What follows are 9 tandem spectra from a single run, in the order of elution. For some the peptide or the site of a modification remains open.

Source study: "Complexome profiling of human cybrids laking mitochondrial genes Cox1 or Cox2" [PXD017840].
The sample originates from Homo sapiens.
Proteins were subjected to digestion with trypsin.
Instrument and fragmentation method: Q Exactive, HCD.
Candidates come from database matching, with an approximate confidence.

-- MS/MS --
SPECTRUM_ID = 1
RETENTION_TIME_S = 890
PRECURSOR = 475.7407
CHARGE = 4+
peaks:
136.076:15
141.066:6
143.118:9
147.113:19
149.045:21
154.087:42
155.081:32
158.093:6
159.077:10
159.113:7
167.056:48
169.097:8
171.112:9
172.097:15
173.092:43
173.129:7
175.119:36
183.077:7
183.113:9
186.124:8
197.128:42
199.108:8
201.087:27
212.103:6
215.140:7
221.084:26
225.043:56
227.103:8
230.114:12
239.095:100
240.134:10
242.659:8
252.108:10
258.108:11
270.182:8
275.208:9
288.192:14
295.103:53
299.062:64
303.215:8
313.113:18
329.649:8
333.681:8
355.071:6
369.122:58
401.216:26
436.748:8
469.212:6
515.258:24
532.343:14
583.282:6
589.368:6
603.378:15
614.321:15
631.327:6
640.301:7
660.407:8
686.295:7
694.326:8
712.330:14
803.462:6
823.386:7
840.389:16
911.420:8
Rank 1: (cam)-AEAERPEEQAEASGLKK
How sure: very weak
Could also be: AEAE(cam)RPEEQAEASGLKK (very weak); AEAERPE(cam)EQAEASGLKK (very weak)
Too few site-determining ions to place the modification firmly.
Interpreted peaks (first sequence): 147.113 y1+, 275.208 y2+, 532.343 y5+, 603.378 y6+, 803.462 y8+, 258.108 b2+, 840.389 b7+, 230.114 a2+

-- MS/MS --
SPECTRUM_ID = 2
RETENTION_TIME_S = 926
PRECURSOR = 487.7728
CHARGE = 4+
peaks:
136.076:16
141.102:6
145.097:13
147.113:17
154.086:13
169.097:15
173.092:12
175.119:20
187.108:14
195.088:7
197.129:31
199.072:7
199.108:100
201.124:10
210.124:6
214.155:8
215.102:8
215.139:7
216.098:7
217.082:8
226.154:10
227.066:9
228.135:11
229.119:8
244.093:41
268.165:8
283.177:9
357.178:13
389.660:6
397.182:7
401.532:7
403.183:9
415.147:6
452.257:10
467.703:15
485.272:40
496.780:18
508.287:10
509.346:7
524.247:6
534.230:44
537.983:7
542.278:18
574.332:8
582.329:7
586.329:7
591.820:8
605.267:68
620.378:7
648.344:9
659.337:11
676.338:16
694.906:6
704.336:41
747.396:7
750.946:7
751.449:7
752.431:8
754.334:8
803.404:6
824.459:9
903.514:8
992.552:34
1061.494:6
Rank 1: not identified

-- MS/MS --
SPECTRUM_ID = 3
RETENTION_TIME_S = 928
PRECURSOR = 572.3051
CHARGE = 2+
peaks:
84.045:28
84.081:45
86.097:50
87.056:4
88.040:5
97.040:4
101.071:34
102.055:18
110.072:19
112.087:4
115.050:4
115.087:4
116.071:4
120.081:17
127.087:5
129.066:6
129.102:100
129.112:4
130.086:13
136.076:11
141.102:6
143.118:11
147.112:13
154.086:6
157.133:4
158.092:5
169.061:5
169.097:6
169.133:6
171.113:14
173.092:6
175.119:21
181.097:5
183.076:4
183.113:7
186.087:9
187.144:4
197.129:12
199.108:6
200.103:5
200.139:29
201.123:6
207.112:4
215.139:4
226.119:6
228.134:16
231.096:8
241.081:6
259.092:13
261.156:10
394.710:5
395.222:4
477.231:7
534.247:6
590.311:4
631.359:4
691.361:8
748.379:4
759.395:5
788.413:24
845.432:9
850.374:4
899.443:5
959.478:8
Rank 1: not identified

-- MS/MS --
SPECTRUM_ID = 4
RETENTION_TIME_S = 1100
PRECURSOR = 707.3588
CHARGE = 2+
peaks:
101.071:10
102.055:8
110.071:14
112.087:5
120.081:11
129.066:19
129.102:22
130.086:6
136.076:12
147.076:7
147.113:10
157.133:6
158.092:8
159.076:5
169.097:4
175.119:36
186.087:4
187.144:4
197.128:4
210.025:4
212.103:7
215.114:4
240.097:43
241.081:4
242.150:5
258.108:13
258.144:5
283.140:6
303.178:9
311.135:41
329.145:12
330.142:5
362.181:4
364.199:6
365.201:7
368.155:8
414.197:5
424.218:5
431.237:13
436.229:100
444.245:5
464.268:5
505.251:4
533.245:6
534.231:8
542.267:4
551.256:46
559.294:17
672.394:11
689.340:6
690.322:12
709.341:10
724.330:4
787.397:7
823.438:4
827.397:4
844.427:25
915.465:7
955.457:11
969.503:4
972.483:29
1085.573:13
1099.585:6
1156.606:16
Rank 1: EQALQD(cam)LQQQR
How sure: moderate
Interpreted peaks: 175.119 y1+, 303.178 y2+, 431.237 y3+, 559.294 y4+, 844.427 y6+, 972.483 y7+, 1085.573 y8+, 1156.606 y9+, 258.108 b2+, 329.145 b3+, 158.092 y1-NH3+, 542.267 y4-NH3+, 827.397 y6-NH3+, 955.457 y7-NH3+, 240.097 b2-H2O+, 241.081 b2-NH3+, 311.135 b3-H2O+, 424.218 b4-H2O+, 724.330 b6-H2O+, 102.055 a1+, 242.150 internal LQ, 414.197 internal LQD(cam), 101.071 imm Q, 112.087 imm R-NH3

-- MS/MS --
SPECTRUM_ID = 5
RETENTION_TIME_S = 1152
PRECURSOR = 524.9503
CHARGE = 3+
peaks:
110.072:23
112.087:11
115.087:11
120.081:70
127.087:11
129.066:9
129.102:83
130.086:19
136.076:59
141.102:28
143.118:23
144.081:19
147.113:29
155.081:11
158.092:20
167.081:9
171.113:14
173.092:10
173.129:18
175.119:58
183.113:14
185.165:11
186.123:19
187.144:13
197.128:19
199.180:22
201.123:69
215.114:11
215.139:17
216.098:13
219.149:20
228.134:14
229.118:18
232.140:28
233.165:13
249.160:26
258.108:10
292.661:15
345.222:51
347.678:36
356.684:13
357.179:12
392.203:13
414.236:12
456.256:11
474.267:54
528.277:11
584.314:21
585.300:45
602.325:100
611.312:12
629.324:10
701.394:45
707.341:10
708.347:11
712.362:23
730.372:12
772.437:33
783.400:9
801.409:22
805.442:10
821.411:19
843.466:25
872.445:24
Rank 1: (cam)-KLDNTTAAVQELGR
How sure: weak
Could also be: KLD(cam)NTTAAVQELGR (very weak); K(cam)LDNTTAAVQELGR (very weak)
Too few site-determining ions to place the modification firmly.
Interpreted peaks (first sequence): 175.119 y1+, 232.140 y2+, 345.222 y3+, 474.267 y4+, 602.325 y5+, 701.394 y6+, 772.437 y7+, 843.466 y8+, 186.123 b1+, 414.236 b3+, 528.277 b4+, 629.324 b5+, 730.372 b6+, 801.409 b7+, 872.445 b8+, 158.092 y1-NH3+, 215.114 y2-NH3+, 456.256 y4-H2O+, 584.314 y5-H2O+, 585.300 y5-NH3+, 292.661 y5-H2O++, 141.102 b2-H2O++, 611.312 b5-H2O+, 712.362 b6-H2O+, 356.684 b6-H2O++, 357.179 b6-NH3++, 783.400 b7-H2O+, 392.203 b7-H2O++, 143.118 internal AV-CO, 155.081 internal TA-H2O, 171.113 internal AV, 173.092 internal TA, 201.123 internal LD-CO, 216.098 internal NT, 228.134 internal VQ, 229.118 internal LD, 258.108 internal QE, 112.087 imm R-NH3

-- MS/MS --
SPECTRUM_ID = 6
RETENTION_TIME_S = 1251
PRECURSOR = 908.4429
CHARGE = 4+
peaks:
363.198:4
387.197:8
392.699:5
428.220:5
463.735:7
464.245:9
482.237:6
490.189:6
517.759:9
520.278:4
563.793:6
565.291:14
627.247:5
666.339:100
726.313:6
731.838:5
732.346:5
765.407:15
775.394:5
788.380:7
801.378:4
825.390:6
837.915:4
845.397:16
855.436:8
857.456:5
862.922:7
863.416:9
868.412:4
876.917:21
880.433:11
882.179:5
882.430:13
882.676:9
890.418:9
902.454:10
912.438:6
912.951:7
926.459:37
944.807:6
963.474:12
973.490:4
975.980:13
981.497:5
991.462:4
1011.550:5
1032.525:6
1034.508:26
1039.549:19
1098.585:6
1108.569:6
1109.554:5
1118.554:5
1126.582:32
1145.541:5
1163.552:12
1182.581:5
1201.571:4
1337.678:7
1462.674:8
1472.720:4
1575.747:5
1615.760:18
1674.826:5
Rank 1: not identified

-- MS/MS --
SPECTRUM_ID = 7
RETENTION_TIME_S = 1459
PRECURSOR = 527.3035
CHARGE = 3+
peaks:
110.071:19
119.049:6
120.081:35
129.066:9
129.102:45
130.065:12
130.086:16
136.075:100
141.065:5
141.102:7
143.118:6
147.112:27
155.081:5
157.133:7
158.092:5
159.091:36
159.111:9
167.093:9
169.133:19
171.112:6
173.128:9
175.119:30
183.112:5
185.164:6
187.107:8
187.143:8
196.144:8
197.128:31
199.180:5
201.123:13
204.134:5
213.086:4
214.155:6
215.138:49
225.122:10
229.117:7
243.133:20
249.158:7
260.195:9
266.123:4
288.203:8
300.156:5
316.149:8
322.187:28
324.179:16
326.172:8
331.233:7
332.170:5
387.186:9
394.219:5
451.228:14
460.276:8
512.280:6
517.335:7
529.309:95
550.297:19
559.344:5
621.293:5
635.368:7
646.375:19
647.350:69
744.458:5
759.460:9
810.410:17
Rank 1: KAH(cam)QLWLSVEALK
How sure: moderate
Could also be: K(cam)AHQLWLSVEALK (very weak)
Too few site-determining ions to place the modification firmly.
Interpreted peaks (first sequence): 147.112 y1+, 260.195 y2+, 331.233 y3+, 460.276 y4+, 559.344 y5+, 646.375 y6+, 759.460 y7+, 394.219 b3+, 129.102 y1-H2O+, 130.086 y1-NH3+, 183.112 b2-NH3+, 110.071 imm H, 159.091 imm W

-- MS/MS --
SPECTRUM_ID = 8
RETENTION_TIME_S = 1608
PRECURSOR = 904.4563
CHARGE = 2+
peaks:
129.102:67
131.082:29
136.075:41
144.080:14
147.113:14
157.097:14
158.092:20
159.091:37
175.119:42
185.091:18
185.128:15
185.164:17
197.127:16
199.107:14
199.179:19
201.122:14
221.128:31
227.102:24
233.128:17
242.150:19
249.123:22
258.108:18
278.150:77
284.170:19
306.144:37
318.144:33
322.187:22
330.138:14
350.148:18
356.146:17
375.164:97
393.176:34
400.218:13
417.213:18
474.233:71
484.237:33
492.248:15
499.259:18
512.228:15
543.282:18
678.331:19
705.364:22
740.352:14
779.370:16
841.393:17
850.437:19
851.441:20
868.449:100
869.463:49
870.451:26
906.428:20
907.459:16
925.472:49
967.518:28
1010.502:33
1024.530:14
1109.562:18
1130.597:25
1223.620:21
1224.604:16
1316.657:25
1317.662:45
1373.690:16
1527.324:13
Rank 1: (cam)-TFSVWYVPEVTGTHK
How sure: moderate
Interpreted peaks: 147.113 y1+, 284.170 y2+, 543.282 y5+, 868.449 y8+, 967.518 y9+, 1130.597 y10+, 1316.657 y11+, 306.144 b2+, 393.176 b3+, 492.248 b4+, 678.331 b5+, 841.393 b6+, 129.102 y1-H2O+, 850.437 y8-H2O+, 851.441 y8-NH3+, 375.164 b3-H2O+, 474.233 b4-H2O+, 131.082 a1+, 278.150 a2+, 197.127 internal VP, 199.107 internal PE-CO, 201.122 internal VT, 227.102 internal PE, 350.148 internal WY, 484.237 internal PEVTG, 136.075 imm Y, 159.091 imm W

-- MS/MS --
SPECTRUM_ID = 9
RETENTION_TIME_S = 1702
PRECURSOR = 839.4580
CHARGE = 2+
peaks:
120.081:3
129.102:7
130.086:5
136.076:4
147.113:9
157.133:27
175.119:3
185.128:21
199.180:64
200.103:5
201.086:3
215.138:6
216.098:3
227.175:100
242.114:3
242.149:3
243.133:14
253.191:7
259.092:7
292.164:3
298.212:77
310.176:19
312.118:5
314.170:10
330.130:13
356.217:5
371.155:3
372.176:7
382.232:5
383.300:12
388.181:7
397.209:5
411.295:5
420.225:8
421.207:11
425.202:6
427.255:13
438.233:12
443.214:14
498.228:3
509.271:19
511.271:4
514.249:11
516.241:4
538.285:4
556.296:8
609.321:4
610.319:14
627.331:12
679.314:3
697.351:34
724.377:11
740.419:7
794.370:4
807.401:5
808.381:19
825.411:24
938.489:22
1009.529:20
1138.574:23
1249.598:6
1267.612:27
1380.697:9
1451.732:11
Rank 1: unidentified